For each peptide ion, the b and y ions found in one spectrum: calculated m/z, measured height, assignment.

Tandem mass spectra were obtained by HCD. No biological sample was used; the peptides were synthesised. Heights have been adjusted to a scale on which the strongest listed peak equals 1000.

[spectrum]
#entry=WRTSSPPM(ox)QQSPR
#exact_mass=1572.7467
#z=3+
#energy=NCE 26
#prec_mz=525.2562
Ion m/z | Intensity | ion
:--- | :--- | :---
175.12 | 10 | y_1
272.17 | 90 | y_2
308.16 | 30 | y_5²⁺
309.65 | 30 | b_5²⁺
343.19 | 30 | b_2
358.18 | 520 | b_6²⁺
359.20 | 300 | y_3
406.71 | 290 | b_7²⁺
430.21 | 100 | y_7²⁺
478.73 | 880 | y_8²⁺
480.22 | 340 | b_8²⁺
487.26 | 350 | y_4
522.25 | 20 | y_9²⁺
531.27 | 40 | b_4
544.25 | 120 | b_9²⁺
608.28 | 110 | b_10²⁺
615.32 | 570 | y_5
618.30 | 1000 | b_5
651.80 | 50 | b_11²⁺
694.34 | 30 | y_12²⁺
715.35 | 30 | b_6
762.36 | 210 | y_6
859.41 | 400 | y_7
959.44 | 90 | b_8
1087.50 | 10 | b_9

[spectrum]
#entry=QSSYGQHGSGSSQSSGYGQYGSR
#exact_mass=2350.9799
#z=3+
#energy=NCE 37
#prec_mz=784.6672
Ion m/z | Intensity | ion
:--- | :--- | :---
175.12 | 170 | y_1
216.10 | 260 | b_2
262.15 | 50 | y_2
303.13 | 50 | b_3
319.17 | 280 | y_3
444.20 | 20 | y_8²⁺
482.24 | 340 | y_4
523.21 | 40 | b_5
531.24 | 20 | y_10²⁺
538.72 | 20 | b_11²⁺
582.24 | 40 | b_12²⁺
610.29 | 140 | y_5
651.27 | 30 | b_6
667.32 | 1000 | y_6
788.33 | 20 | b_7
830.38 | 330 | y_7
843.34 | 70 | b_17²⁺
851.36 | 90 | y_17²⁺
887.40 | 720 | y_8
974.43 | 630 | y_9
989.41 | 30 | b_10
1025.44 | 60 | y_20²⁺
1061.46 | 710 | y_10
1076.44 | 40 | b_11
1163.47 | 30 | b_12
1189.52 | 80 | y_11
1276.56 | 60 | y_12
1363.59 | 40 | y_13
1420.61 | 50 | y_14
1507.64 | 50 | y_15
1564.66 | 130 | y_16

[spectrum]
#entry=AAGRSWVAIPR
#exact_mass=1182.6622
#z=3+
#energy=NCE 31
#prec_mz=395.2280
Ion m/z | Intensity | ion
:--- | :--- | :---
136.59 | 20 | y_2²⁺
143.08 | 100 | b_2
175.12 | 340 | y_1
272.17 | 490 | y_2
356.20 | 40 | b_4
364.70 | 10 | b_7²⁺
385.26 | 190 | y_3
443.24 | 60 | b_5
456.29 | 1000 | y_4
521.30 | 900 | y_9²⁺
555.36 | 160 | y_5
556.82 | 920 | y_10²⁺
629.32 | 300 | b_6
728.38 | 120 | b_7
741.44 | 30 | y_6
799.42 | 90 | b_8
828.47 | 60 | y_7

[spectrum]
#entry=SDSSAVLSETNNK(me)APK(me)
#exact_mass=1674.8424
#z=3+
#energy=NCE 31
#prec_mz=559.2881
Ion m/z | Intensity | ion
:--- | :--- | :---
203.07 | 410 | b_2
258.18 | 140 | y_2
290.10 | 80 | b_3
329.22 | 60 | y_3
400.73 | 80 | y_7²⁺
448.17 | 50 | b_5
465.26 | 50 | y_8²⁺
471.33 | 10 | y_4
508.77 | 550 | y_9²⁺
565.31 | 950 | y_10²⁺
585.37 | 30 | y_5
614.85 | 790 | y_11²⁺
650.37 | 580 | y_12²⁺
693.88 | 490 | y_13²⁺
699.41 | 40 | y_6
737.40 | 1000 | y_14²⁺
794.91 | 200 | y_15²⁺
800.46 | 70 | y_7
929.51 | 90 | y_8
1016.54 | 280 | y_9
1129.62 | 140 | y_10

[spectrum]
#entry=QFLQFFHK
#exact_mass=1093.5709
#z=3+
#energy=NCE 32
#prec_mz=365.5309
Ion m/z | Intensity | ion
:--- | :--- | :---
142.59 | 29 | y_2²⁺
147.11 | 314 | y_1
216.12 | 57 | y_3²⁺
276.13 | 129 | b_2
284.17 | 1000 | y_2
289.66 | 100 | y_4²⁺
389.22 | 186 | b_3
410.23 | 29 | y_6²⁺
431.24 | 471 | y_3
578.31 | 371 | y_4
706.37 | 114 | y_5
819.45 | 29 | y_6

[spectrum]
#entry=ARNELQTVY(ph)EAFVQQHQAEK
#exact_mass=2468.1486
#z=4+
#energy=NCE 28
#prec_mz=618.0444
Ion m/z | Intensity | ion
:--- | :--- | :---
147.11 | 180 | y_1
292.66 | 50 | b_5²⁺
347.19 | 50 | y_3
356.69 | 70 | b_6²⁺
407.21 | 130 | b_7²⁺
471.23 | 540 | b_4
475.25 | 110 | y_4
484.25 | 40 | y_8²⁺
552.92 | 150 | y_13³⁺
557.79 | 250 | y_9²⁺
584.32 | 590 | b_5
586.60 | 200 | y_14³⁺
593.30 | 320 | y_10²⁺
612.31 | 230 | y_5
657.83 | 260 | y_11²⁺
712.37 | 520 | b_6
740.37 | 160 | y_6
779.34 | 1000 | y_12²⁺
813.42 | 260 | b_7
828.87 | 300 | y_13²⁺
868.43 | 280 | y_7
879.40 | 350 | y_14²⁺
967.50 | 200 | y_8
1114.56 | 60 | y_9

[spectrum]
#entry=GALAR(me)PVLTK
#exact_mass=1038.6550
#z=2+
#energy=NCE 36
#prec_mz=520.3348
Ion m/z | Intensity | ion
:--- | :--- | :---
129.07 | 100 | b_2
147.11 | 710 | y_1
242.15 | 170 | b_3
248.16 | 750 | y_2
290.68 | 60 | b_6²⁺
313.19 | 100 | b_4
340.22 | 110 | b_7²⁺
361.24 | 130 | y_3
396.76 | 60 | b_8²⁺
456.31 | 120 | y_8²⁺
483.30 | 270 | b_5
491.82 | 30 | y_9²⁺
557.37 | 140 | y_5
679.42 | 690 | b_7
792.51 | 1000 | b_8
798.52 | 250 | y_7
893.56 | 330 | b_9

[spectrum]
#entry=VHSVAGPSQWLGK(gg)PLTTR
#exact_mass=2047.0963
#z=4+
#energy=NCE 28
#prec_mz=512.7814
Ion m/z | Intensity | ion
:--- | :--- | :---
175.12 | 30 | y_1
237.13 | 90 | b_2
276.17 | 20 | y_2
294.18 | 270 | y_5²⁺
324.17 | 40 | b_3
324.68 | 30 | b_7²⁺
368.19 | 50 | b_8²⁺
377.21 | 200 | y_3
415.25 | 60 | y_6²⁺
432.22 | 20 | b_9²⁺
443.76 | 90 | y_7²⁺
490.30 | 110 | y_4
494.27 | 130 | b_5
499.94 | 30 | y_12³⁺
500.30 | 140 | y_8²⁺
525.26 | 80 | b_10²⁺
551.29 | 380 | b_6
581.80 | 40 | b_11²⁺
587.35 | 1000 | y_5
593.34 | 160 | y_9²⁺
610.31 | 40 | b_12²⁺
625.34 | 20 | b_17³⁺
657.37 | 30 | y_10²⁺
700.89 | 40 | y_11²⁺
731.38 | 30 | b_13²⁺
735.38 | 40 | b_8
749.41 | 40 | y_12²⁺
777.92 | 20 | y_13²⁺
829.49 | 30 | y_6
863.44 | 150 | b_9
886.51 | 190 | y_7
999.59 | 50 | y_8
1049.52 | 40 | b_10
1185.67 | 20 | y_9

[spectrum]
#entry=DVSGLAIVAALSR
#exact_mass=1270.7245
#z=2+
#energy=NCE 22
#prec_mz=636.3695
Ion m/z | Intensity | ion
:--- | :--- | :---
175.12 | 40 | y_1
215.10 | 350 | b_2
262.15 | 200 | y_2
302.13 | 120 | b_3
359.16 | 190 | b_4
375.24 | 170 | y_3
446.27 | 390 | y_4
472.24 | 470 | b_5
517.31 | 530 | y_5
529.32 | 250 | y_11²⁺
543.28 | 570 | b_6
616.38 | 940 | y_6
656.36 | 400 | b_7
729.46 | 730 | y_7
755.43 | 170 | b_8
800.50 | 1000 | y_8
826.47 | 180 | b_9
913.58 | 110 | y_9
970.60 | 180 | y_10
1010.59 | 80 | b_11
1057.64 | 470 | y_11